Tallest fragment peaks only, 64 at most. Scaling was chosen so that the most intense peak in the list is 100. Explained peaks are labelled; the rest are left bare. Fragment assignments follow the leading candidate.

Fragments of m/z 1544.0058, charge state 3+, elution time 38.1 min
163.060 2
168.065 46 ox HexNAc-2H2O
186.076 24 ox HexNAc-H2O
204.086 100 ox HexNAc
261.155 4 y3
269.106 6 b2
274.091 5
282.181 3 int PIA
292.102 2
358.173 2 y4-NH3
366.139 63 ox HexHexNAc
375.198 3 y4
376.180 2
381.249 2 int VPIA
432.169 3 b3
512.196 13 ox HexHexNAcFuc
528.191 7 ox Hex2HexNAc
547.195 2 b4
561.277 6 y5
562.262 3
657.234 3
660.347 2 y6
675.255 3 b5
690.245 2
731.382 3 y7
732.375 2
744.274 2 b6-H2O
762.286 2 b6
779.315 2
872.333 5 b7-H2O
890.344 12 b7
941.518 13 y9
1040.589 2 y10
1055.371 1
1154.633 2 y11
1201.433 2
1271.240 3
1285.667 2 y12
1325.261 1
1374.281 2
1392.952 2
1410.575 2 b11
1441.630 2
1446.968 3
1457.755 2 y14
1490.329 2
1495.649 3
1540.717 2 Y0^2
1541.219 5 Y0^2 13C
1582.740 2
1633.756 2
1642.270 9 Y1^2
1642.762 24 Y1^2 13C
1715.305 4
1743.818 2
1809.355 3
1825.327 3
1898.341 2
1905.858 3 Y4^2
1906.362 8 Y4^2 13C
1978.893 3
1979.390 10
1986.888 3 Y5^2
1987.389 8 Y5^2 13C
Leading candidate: MHYDQSQPPYYNVTAMNVPIAVWNGGK carrying about 1550 Da of N-glycan of unsettled composition (fairly high, 90%)
Precursor neutral mass: 4628.996 Da

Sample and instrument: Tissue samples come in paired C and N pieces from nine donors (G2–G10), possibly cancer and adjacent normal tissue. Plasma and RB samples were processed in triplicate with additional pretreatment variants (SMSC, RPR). Protease for the digest: trypsin. Peptide fragmentation: HCD.